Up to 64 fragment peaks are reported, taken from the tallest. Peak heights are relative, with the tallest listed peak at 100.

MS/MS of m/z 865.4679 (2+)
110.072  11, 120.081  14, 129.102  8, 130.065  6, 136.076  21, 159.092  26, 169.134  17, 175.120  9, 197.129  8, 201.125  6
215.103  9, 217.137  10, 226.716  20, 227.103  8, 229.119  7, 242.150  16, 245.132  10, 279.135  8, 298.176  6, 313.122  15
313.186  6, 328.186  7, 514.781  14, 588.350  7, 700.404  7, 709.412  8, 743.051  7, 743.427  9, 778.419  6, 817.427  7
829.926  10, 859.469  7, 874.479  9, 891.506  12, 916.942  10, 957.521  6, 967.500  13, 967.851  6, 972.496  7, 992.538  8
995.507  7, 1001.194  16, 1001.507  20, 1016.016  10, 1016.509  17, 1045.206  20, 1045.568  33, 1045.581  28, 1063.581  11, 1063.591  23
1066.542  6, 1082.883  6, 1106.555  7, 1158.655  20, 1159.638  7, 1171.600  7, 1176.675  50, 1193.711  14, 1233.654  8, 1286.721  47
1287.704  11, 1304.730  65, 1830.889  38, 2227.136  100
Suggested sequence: QQALSHILTALQIMY, 0.99
Explained intensity: 36%
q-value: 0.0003
Protein match: E3 ubiquitin-protein ligase HERC2 (HERC2, O95714)
Position in protein: 3394-3408
Species: Homo sapiens
Residues the ladder does not order: Q1-I7, T9-A10, M14-Y15
Ions assigned:
110.072: H immonium
136.076: Y immonium
313.122: y2
313.186: int QAL
700.404: b13-H2O^2
709.412: b13^2
778.419: b7
874.479: b8-NH3
891.506: b8
1045.581: b10-H2O
1063.591: b10
1158.655: b11-H2O
1159.638: b11-NH3
1176.675: b11
1286.721: b12-H2O
1287.704: b12-NH3
1304.730: b12

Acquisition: The analysed material came from Homo sapiens. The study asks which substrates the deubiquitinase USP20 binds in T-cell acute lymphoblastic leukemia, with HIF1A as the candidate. Experimental condition: material: cell lysate immunoprecipitate; genotype: USP20-Flag overexpression; treatment: anti-Flag (USP20-Flag) pull-down. Digestion was done with trypsin. The instrument used was Orbitrap Exploris 480. Processing: isotope clusters collapsed and converted to charge 1; other peaks left as measured.